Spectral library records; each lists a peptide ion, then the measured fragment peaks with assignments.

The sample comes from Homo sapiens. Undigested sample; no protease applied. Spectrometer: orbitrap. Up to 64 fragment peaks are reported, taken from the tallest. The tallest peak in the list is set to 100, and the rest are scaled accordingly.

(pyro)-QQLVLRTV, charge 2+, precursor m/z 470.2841
120.081 : 9, 129.066 : 19, 129.103 : 14, 132.102 : 2
136.076 : 8, 145.097 : 2, 155.082 : 2, 157.109 : 2
159.092 : 4, 167.017 : 2, 167.082 : 2, 173.129 : 3
175.120 : 2, 183.150 : 1, 185.165 : 12 [internal-LV-CO], 195.077 : 6
197.129 : 1, 201.124 : 3 [y2-H2O], 212.104 : 10 [a2], 213.160 : 4 [internal-LV]
219.135 : 5 [y2], 223.072 : 3 [b2-NH3], 226.156 : 3, 240.099 : 39 [b2]
244.214 : 1, 253.167 : 12, 270.193 : 5 [internal-LR], 276.167 : 3
308.161 : 4, 325.188 : 13 [a3], 331.166 : 3, 343.246 : 1
353.183 : 28 [b3], 354.214 : 1, 357.251 : 4, 358.209 : 7 [y3-NH3]
369.261 : 3 [internal-VLR], 371.240 : 2 [internal-LRT], 375.236 : 24 [y3], 389.252 : 9
424.258 : 2 [a4], 442.314 : 3, 452.250 : 2 [b4], 453.285 : 2
482.347 : 2 [internal-LVLR], 488.320 : 100 [y4], 519.269 : 4, 542.254 : 1
559.278 : 5, 568.395 : 1, 587.389 : 51 [y5], 596.389 : 2
601.404 : 3, 700.474 : 30 [y6], 705.348 : 2, 706.353 : 4
721.438 : 2 [b6], 722.468 : 1, 729.422 : 2, 794.490 : 2
811.508 : 2 [y7-NH3], 840.542 : 8, 939.612 : 10, 1391.733 : 2
Probability correct: 0.99

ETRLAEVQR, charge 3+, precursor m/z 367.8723
120.081 : 12, 123.045 : 4, 129.103 : 72, 136.076 : 100
140.071 : 4, 141.103 : 9, 147.045 : 4, 155.082 : 8
157.109 : 3 [y1-H2O], 158.093 : 6 [y1-NH3], 165.055 : 21, 175.120 : 36 [y1]
182.082 : 17, 183.113 : 12, 185.093 : 3, 186.125 : 4
197.130 : 4, 201.124 : 6, 207.619 : 4, 214.119 : 5
218.151 : 6, 226.121 : 4, 259.093 : 6, 268.142 : 4
269.126 : 6, 277.167 : 4, 286.152 : 15 [y2-NH3], 292.166 : 7
303.179 : 21 [y2], 323.106 : 10, 350.162 : 4, 350.185 : 6
361.116 : 3, 365.235 : 5, 377.133 : 5, 381.217 : 3
402.247 : 20 [y3], 414.231 : 5, 437.250 : 8, 442.223 : 9
454.279 : 18, 473.274 : 4, 482.274 : 23 [b4-H2O], 513.279 : 13 [y4-H2O]
525.315 : 13, 531.290 : 14 [y4], 553.310 : 20 [b5-H2O], 571.324 : 5 [b5]
577.294 : 10, 594.322 : 18, 601.369 : 6, 602.329 : 3 [y5]
605.287 : 9, 622.315 : 7, 654.359 : 9, 681.383 : 5
682.352 : 14 [b6-H2O], 693.391 : 13, 721.387 : 4, 859.479 : 4
889.545 : 4, 892.530 : 8, 900.473 : 5, 972.536 : 23
Probability correct: 0.99